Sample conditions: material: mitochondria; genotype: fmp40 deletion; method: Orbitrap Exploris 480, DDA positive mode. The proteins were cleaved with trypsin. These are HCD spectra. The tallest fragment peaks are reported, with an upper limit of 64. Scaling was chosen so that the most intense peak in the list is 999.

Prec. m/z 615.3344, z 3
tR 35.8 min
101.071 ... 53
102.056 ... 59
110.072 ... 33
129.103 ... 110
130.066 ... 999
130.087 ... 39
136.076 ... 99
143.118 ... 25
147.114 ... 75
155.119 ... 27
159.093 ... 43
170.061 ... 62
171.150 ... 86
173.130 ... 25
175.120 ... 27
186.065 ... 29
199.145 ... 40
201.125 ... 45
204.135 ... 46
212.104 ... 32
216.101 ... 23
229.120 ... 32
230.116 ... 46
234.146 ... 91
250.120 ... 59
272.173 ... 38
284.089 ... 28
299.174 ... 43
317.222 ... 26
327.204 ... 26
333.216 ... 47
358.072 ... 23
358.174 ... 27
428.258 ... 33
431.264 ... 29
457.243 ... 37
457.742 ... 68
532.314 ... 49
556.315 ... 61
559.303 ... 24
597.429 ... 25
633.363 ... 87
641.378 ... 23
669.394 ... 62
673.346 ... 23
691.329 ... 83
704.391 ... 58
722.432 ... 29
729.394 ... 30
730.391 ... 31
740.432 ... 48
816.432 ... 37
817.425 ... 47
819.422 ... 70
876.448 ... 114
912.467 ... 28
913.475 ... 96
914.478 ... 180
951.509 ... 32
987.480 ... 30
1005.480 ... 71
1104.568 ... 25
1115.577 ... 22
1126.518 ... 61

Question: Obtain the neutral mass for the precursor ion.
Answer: The m/z less the proton mass (1.00728), all multiplied by 3, is 1842.981 Da.

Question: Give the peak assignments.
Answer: 147.114 y1 +K; 204.135 y2 +G; 317.222 y3 +L; 431.264 y4 +N; 532.314 y5 +T; 633.363 y6 +T; 704.391 y7 +A; 819.422 y8 +D; 876.448 y9 +G; 1005.480 y10 +E; 1104.568 y11 +V; 199.145 b2 +VV; 327.204 b3 +Q; 428.258 b4 +T; 556.315 b5 +Q; 669.394 b6 +I; 740.432 b7 +A; 129.103 y1-H2O; 130.087 y1-NH3; 987.480 y10-H2O; 722.432 b7-H2O; 951.509 b9-NH3; 171.150 a2; 358.174 QTQ internal; 457.243 VQTQ internal; 101.071 immonium Q; 102.056 immonium E

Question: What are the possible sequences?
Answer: VVQTQIAVEGDATTNLGK, probability 0.99

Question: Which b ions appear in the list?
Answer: b2, b3, b4, b5, b6 and b7.

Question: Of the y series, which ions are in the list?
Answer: y1, y2, y3, y4, y5, y6, y7, y8, y9, y10 and y11.

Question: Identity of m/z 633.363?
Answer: At m/z 633.363: y6, corresponding to the last 6 residues (TTNLGK), charge 1+.

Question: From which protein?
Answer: Acetolactate synthase catalytic subunit, mitochondrial (ILV2, P07342), residues 416 to 433.